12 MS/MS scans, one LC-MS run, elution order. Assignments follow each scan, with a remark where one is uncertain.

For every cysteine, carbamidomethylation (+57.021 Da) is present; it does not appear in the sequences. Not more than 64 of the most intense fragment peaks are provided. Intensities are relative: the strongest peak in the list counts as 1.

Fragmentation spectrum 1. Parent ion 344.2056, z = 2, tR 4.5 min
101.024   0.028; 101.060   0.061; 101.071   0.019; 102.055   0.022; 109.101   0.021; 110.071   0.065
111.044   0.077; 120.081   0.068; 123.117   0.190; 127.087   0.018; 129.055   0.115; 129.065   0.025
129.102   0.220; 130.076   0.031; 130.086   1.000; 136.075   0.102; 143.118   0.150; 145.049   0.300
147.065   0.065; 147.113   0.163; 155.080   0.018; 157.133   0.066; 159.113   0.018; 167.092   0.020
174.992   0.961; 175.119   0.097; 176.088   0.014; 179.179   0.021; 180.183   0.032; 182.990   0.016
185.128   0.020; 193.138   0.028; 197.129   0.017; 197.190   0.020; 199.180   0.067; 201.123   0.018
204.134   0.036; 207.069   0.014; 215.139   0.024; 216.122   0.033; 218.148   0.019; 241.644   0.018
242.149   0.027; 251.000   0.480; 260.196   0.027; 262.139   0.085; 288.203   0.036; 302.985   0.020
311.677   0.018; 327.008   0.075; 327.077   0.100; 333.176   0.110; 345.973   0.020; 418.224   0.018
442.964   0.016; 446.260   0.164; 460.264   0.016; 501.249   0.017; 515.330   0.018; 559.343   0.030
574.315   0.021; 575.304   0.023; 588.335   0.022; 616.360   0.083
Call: AGIIADK, 90%
Peak identities: 147.11 is y1+ +K, 262.14 is y2+ +D, 333.18 is y3+ +A, 446.26 is y4+ +I, 559.34 is y5+ +I, 616.36 is y6+ +G, 129.07 is b2+ +AG, 242.15 is b3+ +I, 129.10 is y1-H2O+, 130.09 is y1-NH3+, 101.07 is a2+

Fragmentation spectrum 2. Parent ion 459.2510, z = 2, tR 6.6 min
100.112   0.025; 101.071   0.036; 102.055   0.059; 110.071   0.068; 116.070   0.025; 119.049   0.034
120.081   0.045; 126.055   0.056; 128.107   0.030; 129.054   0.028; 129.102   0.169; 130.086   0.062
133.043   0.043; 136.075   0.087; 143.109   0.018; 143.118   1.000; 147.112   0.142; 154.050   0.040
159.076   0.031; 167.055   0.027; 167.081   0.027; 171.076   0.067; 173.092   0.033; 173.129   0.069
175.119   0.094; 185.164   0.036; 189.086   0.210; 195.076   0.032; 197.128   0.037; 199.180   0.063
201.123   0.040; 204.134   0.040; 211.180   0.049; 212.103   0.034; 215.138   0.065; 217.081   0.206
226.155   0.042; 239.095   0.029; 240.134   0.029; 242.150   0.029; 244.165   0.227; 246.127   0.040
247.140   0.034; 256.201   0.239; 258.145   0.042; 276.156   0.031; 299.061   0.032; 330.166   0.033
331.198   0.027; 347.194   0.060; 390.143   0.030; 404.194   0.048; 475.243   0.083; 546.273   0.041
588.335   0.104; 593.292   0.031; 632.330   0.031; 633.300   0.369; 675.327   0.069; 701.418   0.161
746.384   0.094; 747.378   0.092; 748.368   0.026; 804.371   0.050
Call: SELLQAEK, 90%
Peak identities: 147.11 is y1+ +K, 276.16 is y2+ +E, 347.19 is y3+ +A, 588.34 is y5+ +LQ, 701.42 is y6+ +L, 217.08 is b2+ +SE, 330.17 is b3+ +L, 129.10 is y1-H2O+, 130.09 is y1-NH3+, 258.15 is y2-H2O+, 189.09 is a2+, 101.07 is imm(Q), 102.06 is imm(E)

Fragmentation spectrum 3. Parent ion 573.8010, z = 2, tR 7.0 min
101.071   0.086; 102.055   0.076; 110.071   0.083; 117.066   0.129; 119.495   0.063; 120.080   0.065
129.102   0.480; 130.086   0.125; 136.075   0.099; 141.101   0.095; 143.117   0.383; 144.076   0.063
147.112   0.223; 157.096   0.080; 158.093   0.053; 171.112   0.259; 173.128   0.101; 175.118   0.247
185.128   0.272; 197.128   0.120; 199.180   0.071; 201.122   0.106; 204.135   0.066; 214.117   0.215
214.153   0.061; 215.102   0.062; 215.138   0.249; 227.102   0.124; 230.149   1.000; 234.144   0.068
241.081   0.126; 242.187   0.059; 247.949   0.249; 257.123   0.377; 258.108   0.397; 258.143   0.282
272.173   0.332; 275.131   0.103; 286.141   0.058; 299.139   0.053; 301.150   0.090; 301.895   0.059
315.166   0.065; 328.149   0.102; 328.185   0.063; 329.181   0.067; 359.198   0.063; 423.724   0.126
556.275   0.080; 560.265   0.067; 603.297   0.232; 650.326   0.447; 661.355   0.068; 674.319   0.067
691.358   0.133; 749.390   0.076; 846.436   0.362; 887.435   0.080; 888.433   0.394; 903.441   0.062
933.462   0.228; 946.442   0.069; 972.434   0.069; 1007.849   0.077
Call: VNSPVYQSPR, 85%
Peak identities: 175.12 is y1+ +R, 272.17 is y2+ +P, 359.20 is y3+ +S, 650.33 is y5+ +YQ, 749.39 is y6+ +V, 846.44 is y7+ +P, 423.72 is y7++, 933.46 is y8+ +S, 214.12 is b2+ +VN, 301.15 is b3+ +S, 158.09 is y1-NH3+, 101.07 is imm(Q), 136.08 is imm(Y)

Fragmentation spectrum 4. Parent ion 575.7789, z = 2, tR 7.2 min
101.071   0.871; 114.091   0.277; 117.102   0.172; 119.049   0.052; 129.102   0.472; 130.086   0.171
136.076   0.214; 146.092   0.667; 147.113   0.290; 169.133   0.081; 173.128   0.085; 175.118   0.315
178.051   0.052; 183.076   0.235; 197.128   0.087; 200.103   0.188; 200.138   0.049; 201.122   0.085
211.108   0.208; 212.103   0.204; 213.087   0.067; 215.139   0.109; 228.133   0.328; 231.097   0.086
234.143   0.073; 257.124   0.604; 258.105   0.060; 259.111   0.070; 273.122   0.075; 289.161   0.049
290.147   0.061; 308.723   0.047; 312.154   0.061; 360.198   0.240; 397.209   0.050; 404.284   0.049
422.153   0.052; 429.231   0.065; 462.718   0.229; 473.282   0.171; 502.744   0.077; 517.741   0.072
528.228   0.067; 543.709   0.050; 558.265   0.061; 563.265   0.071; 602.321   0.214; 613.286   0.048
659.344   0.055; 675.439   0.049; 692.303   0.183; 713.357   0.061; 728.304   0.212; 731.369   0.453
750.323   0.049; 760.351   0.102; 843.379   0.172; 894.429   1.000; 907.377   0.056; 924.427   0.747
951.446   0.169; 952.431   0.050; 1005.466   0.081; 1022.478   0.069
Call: QAGYDVLDNR, 80%
Peak identities: 175.12 is y1+ +R, 289.16 is y2+ +N, 731.37 is y6+, 894.43 is y7+ +Y, 951.45 is y8+ +G, 1022.48 is y9+ +A, 200.10 is b2+ +QA, 257.12 is b3+ +G, 713.36 is y6-H2O+, 1005.47 is y9-NH3+, 502.74 is y9-H2O++, 183.08 is b2-NH3+, 101.07 is a1+, 136.08 is imm(Y)

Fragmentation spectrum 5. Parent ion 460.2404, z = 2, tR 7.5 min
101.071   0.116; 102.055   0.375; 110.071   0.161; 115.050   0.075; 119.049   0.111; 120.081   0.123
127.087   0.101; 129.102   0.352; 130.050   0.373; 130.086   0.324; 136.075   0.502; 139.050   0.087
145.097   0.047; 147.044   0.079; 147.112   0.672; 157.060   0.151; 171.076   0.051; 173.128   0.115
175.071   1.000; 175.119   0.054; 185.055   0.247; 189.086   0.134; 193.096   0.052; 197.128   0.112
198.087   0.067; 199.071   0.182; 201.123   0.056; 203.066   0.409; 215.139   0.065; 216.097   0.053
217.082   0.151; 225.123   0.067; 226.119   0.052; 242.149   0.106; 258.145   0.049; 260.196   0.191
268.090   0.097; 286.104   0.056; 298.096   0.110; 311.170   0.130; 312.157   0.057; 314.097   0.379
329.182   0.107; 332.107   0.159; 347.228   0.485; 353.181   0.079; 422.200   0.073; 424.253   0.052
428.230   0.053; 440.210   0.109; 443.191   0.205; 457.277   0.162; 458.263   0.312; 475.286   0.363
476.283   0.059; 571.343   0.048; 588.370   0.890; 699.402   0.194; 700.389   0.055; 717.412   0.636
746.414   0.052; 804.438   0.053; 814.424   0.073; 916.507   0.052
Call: DSELQSIK, 99%
Peak identities: 147.11 is y1+ +K, 260.20 is y2+ +I, 347.23 is y3+ +S, 475.29 is y4+ +Q, 588.37 is y5+ +L, 717.41 is y6+ +E, 804.44 is y7+ +S, 203.07 is b2+ +DS, 332.11 is b3+ +E, 129.10 is y1-H2O+, 130.09 is y1-NH3+, 457.28 is y4-H2O+, 458.26 is y4-NH3+, 571.34 is y5-NH3+, 699.40 is y6-H2O+, 700.39 is y6-NH3+, 185.06 is b2-H2O+, 314.10 is b3-H2O+, 175.07 is a2+, 173.13 is internal SI-CO, 189.09 is internal SE-CO, 198.09 is internal QS-H2O, 199.07 is internal SE-H2O, 201.12 is internal SI, 216.10 is internal QS, 217.08 is internal SE, 242.15 is internal LQ, 311.17 is internal LQS-H2O, 329.18 is internal LQS, 101.07 is imm(Q), 102.06 is imm(E)

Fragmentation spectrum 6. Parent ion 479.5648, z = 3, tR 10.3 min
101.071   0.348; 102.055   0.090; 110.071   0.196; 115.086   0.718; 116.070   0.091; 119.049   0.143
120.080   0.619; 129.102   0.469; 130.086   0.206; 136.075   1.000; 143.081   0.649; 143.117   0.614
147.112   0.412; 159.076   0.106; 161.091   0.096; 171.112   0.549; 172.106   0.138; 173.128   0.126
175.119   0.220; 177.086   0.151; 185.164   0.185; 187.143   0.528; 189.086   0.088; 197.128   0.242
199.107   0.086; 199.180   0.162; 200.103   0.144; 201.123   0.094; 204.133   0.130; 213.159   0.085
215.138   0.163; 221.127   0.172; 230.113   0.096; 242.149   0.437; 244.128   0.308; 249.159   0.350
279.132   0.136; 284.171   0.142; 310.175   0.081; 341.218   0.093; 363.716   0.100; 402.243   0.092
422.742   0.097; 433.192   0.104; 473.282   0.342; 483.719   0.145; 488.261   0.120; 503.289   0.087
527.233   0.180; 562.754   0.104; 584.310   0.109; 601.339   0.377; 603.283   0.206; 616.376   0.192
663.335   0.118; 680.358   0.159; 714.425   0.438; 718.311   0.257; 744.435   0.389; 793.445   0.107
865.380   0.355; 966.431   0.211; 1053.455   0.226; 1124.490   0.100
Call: no reliable match

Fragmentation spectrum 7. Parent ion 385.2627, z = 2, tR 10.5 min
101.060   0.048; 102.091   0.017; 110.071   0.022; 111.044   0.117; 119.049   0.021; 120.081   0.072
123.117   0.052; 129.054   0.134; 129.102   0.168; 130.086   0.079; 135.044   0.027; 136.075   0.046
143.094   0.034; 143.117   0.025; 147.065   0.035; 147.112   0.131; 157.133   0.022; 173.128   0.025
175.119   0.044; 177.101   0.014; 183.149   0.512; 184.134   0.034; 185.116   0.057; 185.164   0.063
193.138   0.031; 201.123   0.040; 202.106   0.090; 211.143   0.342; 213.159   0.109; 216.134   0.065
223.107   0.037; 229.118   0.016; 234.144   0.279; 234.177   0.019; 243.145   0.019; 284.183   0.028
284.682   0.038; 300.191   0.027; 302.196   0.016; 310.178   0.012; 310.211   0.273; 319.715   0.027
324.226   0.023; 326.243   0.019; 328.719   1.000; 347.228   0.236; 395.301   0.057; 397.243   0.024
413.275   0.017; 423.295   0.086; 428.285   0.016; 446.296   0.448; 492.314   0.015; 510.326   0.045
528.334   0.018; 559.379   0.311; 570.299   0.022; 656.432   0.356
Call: LPIVISK, 95%
Peak identities: 147.11 is y1+ +K, 234.14 is y2+ +S, 347.23 is y3+ +I, 446.30 is y4+ +V, 559.38 is y5+ +I, 656.43 is y6+ +P, 328.72 is y6++, 211.14 is b2+ +LP, 324.23 is b3+ +I, 423.30 is b4+ +V, 129.10 is y1-H2O+, 130.09 is y1-NH3+, 216.13 is y2-H2O+, 428.29 is y4-H2O+, 319.72 is y6-H2O++, 183.15 is a2+, 395.30 is a4+, 173.13 is internal IS-CO, 185.16 is internal IV-CO, 201.12 is internal IS, 213.16 is internal IV, 300.19 is internal VIS, 310.21 is internal PIV, 326.24 is internal IVI, 413.28 is internal IVIS, 510.33 is internal PIVIS

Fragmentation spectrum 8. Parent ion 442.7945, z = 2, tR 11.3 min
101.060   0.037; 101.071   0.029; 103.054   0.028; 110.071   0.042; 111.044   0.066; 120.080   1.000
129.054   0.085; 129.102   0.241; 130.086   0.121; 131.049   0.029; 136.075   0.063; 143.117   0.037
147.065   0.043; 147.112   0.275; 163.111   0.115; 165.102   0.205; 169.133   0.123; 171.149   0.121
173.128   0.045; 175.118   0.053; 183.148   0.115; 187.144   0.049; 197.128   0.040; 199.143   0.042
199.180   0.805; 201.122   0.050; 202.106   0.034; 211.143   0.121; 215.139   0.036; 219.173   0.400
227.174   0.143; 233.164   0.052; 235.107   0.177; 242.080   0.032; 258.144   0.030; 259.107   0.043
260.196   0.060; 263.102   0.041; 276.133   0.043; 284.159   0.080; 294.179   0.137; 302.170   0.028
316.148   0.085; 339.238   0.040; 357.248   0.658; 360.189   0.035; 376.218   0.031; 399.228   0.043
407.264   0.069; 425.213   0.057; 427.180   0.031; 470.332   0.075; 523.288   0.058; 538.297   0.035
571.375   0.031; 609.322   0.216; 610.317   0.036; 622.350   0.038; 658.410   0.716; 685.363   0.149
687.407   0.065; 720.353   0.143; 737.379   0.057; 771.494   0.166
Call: IISTLPIK, 98%
Peak identities: 147.11 is y1+ +K, 260.20 is y2+ +I, 357.25 is y3+ +P, 470.33 is y4+ +L, 571.38 is y5+ +T, 658.41 is y6+ +S, 771.49 is y7+ +I, 227.17 is b2+ +II, 129.10 is y1-H2O+, 130.09 is y1-NH3+, 339.24 is y3-H2O+, 199.18 is a2+, 284.16 is internal IST-H2O, 302.17 is internal IST

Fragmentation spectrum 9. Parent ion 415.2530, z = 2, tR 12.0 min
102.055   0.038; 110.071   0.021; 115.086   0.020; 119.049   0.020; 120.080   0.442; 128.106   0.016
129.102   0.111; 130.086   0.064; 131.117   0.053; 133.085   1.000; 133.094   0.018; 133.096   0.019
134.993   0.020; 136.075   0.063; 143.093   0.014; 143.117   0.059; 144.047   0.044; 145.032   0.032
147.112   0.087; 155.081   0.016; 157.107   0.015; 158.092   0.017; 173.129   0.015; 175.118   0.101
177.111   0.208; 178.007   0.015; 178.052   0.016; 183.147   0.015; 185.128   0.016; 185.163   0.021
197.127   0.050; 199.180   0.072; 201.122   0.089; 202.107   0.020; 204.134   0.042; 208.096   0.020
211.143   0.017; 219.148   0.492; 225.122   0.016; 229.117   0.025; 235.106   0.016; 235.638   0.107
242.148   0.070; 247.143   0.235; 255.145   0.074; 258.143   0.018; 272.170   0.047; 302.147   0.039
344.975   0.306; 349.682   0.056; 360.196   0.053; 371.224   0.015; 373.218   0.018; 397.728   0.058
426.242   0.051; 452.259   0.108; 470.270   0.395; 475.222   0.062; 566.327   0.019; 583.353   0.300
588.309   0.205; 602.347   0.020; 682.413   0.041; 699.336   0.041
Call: FVLPTPR, 90%
Peak identities: 175.12 is y1+ +R, 272.17 is y2+ +P, 373.22 is y3+ +T, 470.27 is y4+ +P, 235.64 is y4++, 583.35 is y5+ +L, 247.14 is b2+ +FV, 157.11 is y1-H2O+, 158.09 is y1-NH3+, 255.15 is y2-NH3+, 452.26 is y4-H2O+, 566.33 is y5-NH3+, 219.15 is a2+, 183.15 is internal LP-CO, 211.14 is internal LP, 120.08 is imm(F)

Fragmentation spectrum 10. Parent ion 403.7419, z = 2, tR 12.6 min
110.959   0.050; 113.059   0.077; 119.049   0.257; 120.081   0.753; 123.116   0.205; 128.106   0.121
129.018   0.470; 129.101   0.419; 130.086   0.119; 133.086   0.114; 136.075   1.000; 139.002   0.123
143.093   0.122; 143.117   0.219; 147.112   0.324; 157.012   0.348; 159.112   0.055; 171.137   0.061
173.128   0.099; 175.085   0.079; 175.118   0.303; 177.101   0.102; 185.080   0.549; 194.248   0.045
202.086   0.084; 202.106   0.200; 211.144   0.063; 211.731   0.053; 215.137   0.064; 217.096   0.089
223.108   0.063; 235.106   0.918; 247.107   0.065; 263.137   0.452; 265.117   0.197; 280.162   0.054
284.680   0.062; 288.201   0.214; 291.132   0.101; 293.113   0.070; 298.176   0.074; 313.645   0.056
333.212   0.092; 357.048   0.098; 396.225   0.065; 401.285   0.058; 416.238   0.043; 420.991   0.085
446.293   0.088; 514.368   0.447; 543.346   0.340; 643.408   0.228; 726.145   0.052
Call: no peptide assigned

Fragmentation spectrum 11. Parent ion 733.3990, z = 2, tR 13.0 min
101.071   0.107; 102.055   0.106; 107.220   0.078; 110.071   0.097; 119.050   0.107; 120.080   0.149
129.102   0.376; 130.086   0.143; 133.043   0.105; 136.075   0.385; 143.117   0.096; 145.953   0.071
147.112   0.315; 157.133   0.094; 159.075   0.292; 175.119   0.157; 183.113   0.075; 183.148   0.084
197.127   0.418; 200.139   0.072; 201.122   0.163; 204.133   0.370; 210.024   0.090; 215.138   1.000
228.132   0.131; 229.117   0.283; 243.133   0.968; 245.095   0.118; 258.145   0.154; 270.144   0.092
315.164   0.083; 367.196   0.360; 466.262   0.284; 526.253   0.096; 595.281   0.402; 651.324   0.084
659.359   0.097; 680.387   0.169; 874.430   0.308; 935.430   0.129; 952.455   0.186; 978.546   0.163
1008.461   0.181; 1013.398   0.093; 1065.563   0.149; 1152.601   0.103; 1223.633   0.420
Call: IEASSGQLTIVYGK, 95%
Peak identities: 147.11 is y1+ +K, 204.13 is y2+ +G, 367.20 is y3+ +Y, 466.26 is y4+ +V, 680.39 is y6+ +TI, 978.55 is y9+ +GQL, 1152.60 is y11+ +SS, 243.13 is b2+ +IE, 129.10 is y1-H2O+, 130.09 is y1-NH3+, 215.14 is a2+, 159.08 is internal AS, 101.07 is imm(Q), 102.06 is imm(E), 136.08 is imm(Y)

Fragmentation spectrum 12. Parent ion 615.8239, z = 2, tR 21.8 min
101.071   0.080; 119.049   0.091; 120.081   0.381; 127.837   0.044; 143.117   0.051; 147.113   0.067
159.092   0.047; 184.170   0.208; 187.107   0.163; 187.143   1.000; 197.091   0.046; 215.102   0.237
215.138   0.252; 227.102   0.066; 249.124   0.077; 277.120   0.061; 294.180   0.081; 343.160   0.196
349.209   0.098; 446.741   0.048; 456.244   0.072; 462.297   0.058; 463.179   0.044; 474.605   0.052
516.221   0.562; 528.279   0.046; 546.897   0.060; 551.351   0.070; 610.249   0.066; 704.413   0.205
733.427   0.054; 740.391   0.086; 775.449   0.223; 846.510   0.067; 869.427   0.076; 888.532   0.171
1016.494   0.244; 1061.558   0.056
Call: TLFEFDAIFK, 80%
Peak identities: 147.11 is y1+ +K, 294.18 is y2+ +F, 740.39 is y6+, 869.43 is y7+ +E, 1016.49 is y8+ +F, 215.14 is b2+ +TL, 187.14 is a2+, 463.18 is internal EFDA, 120.08 is imm(F)

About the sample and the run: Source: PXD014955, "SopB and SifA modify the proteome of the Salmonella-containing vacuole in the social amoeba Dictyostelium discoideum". Species in the dataset: Dictyostelium discoideum and Salmonella enterica subsp. enterica serovar Typhimurium str. 14028S. Digestion enzyme: trypsin. Acquisition details: instrument Q Exactive, fragmentation HCD.